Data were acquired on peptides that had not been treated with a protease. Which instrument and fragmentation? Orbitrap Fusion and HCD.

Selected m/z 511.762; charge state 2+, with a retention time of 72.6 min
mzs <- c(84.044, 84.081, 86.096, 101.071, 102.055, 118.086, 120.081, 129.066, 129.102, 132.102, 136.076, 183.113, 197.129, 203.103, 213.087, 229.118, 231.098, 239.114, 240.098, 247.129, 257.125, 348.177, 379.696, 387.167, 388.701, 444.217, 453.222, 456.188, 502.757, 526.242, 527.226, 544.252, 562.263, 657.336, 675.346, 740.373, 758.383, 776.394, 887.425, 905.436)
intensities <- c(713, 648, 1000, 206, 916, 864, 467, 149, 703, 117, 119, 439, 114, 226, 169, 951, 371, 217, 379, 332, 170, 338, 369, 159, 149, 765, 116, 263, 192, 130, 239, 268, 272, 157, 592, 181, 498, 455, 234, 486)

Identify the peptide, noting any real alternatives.
QQFSALTEV
ID confidence: 99%

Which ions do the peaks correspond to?
immonium E-H2O: 84.044
immonium L/I: 86.096
a1: 101.071
immonium E: 102.055
y1: 118.086
immonium F: 120.081
int. TE-CO: 203.103
int. TE-H2O: 213.087
y2-H2O: 229.118
int. TE: 231.098
b2-H2O: 239.114
b2-NH3: 240.098
y2: 247.129
b2: 257.125
y3: 348.177
b3-NH3: 387.167
prec-H2O++: 502.757
b5-H2O: 544.252
b5: 562.263
b6-H2O: 657.336
b6: 675.346
b7-H2O: 758.383
b7: 776.394
b8-H2O: 887.425
b8: 905.436

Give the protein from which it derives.
COMM domain-containing protein 7 (COMMD7, Q86VX2), residues 28 to 36.